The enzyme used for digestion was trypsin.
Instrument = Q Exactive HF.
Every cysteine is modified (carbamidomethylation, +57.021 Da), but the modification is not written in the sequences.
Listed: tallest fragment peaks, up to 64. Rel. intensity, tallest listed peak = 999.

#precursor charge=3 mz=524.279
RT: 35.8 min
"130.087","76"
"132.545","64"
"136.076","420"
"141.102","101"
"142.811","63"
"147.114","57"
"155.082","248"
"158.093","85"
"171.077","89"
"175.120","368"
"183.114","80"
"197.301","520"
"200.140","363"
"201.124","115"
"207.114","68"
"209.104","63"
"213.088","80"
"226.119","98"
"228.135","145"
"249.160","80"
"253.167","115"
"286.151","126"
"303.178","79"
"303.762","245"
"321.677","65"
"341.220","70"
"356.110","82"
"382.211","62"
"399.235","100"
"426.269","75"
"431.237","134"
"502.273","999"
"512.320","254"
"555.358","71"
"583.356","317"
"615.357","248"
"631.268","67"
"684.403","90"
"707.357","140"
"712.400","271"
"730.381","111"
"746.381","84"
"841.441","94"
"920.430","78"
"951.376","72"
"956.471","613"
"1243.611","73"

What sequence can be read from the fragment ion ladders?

The precursor has m/z 524.279 and charge 3+, which gives a neutral mass of 1569.815 Da.

y series, reading in from the C-terminus, initial value water plus a proton (19.018):
y1 175.120: +156.102 = R
y2 303.178: +128.058 = Q
y3 431.237: +128.059 = Q
y4 502.273: +71.036 = A
y5 615.357: +113.084 = L/I
y6 730.381: +115.024 = D
Taking the last y ion from MH+ leaves 840.44 = a gap that this step does not resolve

In the b series, reading runs from the N-terminus and begins at a proton (1.007):
b ion 399.235: +398.228 = a gap that this step does not resolve
b ion 512.320: +113.085 = L/I
b ion 583.356: +71.036 = A
b ion 712.400: +129.044 = E
b ion 841.441: +129.041 = E
b ion 956.471: +115.030 = D

What the steps support is <gap 398.228>LAEEDLAQQR; they leave the rest open. Leu and Ile weigh the same, so both are written L.

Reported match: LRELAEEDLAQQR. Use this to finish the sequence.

398.228: LRE, 398.228 by calculation
Whole peptide: calculated 1569.811 Da, measured 1569.815.

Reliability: 99%
Peak labels: 158.09 is y_1-NH3, 175.12 is y_1, 253.17 is b_2-NH3, 286.15 is y_2-NH3, 303.18 is y_2, 382.21 is b_3-NH3, 399.24 is b_3, 431.24 is y_3, 502.27 is y_4, 512.32 is b_4, 555.36 is a_5, 583.36 is b_5, 615.36 is y_5, 684.40 is a_6, 712.40 is b_6, 730.38 is y_6, 841.44 is b_7, 956.47 is b_8